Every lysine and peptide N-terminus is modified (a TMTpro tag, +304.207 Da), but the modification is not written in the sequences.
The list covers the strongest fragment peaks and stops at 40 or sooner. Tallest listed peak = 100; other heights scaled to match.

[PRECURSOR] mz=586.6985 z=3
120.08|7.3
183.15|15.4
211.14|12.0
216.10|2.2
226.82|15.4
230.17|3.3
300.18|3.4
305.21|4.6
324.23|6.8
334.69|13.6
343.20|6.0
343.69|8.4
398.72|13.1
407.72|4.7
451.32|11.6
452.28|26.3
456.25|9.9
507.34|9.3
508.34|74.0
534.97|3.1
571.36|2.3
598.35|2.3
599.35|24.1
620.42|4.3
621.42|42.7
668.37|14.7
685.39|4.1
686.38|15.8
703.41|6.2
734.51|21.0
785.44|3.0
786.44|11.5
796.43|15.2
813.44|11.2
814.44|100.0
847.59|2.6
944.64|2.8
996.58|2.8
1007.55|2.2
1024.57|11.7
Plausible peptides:
1. FFSQPLLLGK [0.99]
Chemical formula: C73[13C]14H138N14[15N]4O19 | Theoretical neutral mass: 1757.0737 Da | Error: -0.0 ppm | Backbone bonds with an ion: 9 of 9 | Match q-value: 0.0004
Matched peaks:
120.08|7.3 (imm. F)
183.15|15.4 (PL-CO internal)
211.14|12.0 (PL internal)
216.10|2.2 (SQ internal)
226.82|15.4 (?)
230.17|3.3 (?)
300.18|3.4 (?)
305.21|4.6 (whole tag)
324.23|6.8 (PLL internal)
334.69|13.6 (?)
343.20|6.0 (?)
343.69|8.4 (?)
398.72|13.1 (?)
407.72|4.7 (?)
451.32|11.6 (y1)
452.28|26.3 (b1)
456.25|9.9 (?)
507.34|9.3 (?)
508.34|74.0 (y2)
534.97|3.1 (?)
571.36|2.3 (a2)
598.35|2.3 (?)
599.35|24.1 (b2)
620.42|4.3 (?)
621.42|42.7 (y3)
668.37|14.7 (b3-H2O)
685.39|4.1 (?)
686.38|15.8 (b3)
703.41|6.2 (?)
734.51|21.0 (y4)
785.44|3.0 (?)
786.44|11.5 (a4)
796.43|15.2 (b4-H2O)
813.44|11.2 (?)
814.44|100.0 (b4)
847.59|2.6 (y5)
944.64|2.8 (y6)
996.58|2.8 (a6)
1007.55|2.2 (b6-NH3)
1024.57|11.7 (b6)

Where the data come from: Proteolytic enzyme: trypsin. Data were collected on Orbitrap Fusion Lumos.